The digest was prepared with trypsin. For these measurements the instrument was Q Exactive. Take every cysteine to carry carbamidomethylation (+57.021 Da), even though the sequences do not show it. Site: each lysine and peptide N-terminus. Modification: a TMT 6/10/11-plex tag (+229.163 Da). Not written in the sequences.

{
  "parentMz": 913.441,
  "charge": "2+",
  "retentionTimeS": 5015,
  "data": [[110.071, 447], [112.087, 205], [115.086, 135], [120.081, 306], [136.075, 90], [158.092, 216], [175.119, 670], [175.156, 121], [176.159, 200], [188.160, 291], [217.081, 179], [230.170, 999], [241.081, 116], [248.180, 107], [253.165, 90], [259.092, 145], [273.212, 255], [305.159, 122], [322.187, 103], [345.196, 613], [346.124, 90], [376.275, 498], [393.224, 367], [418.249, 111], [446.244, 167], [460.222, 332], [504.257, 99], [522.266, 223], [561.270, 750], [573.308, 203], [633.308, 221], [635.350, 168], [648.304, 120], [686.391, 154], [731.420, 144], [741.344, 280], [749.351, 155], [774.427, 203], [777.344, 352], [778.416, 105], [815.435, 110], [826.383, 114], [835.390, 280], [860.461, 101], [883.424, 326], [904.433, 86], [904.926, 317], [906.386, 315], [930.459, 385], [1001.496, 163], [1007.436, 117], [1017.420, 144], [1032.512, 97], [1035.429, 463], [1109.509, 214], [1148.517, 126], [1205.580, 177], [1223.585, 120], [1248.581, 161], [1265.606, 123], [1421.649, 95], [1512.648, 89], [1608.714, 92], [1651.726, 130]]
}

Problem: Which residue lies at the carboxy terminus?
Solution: The residue is arginine (R).

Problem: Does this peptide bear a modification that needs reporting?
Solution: No, none to report.

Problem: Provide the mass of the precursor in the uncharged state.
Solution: The calculation (m/z − 1.00728) × 2 returns 1824.867 Da.

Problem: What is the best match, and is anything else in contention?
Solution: DTDSEEEIREAFR
Confidence: 99%

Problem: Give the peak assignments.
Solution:
112.087	immonium R-NH3
120.081	immonium F
158.092	y1-NH3
175.119	y1
217.081	int. TD
230.170	whole tag
241.081	int. EE-H2O
259.092	int. EE
305.159	y2-NH3
322.187	y2
345.196	b1
346.124	int. SEE
393.224	y3
418.249	a2
446.244	b2
504.257	y4-H2O
522.266	y4
561.270	b3
633.308	y10^2
648.304	b4
741.344	y12^2
749.351	a5
774.427	y6-NH3
777.344	b5
826.383	b12^2
904.433	precursor-H2O^2
904.926	precursor-NH3^2
906.386	b6
1007.436	a7
1017.420	b7-H2O
1032.512	y8-NH3
1035.429	b7
1148.517	b8
1248.581	y10-NH3
1265.606	y10

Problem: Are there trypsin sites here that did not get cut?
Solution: The missed-cleavage count is 1, with no cut after R9.

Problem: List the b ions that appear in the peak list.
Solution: b1, b2, b3, b4, b5, b6, b7, b8 and b12.

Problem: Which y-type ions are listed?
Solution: y1, y2, y3, y4, y10 and y12.

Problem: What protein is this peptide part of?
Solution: Calmodulin-1 (CALM1, P0DP23), residues 79 to 91.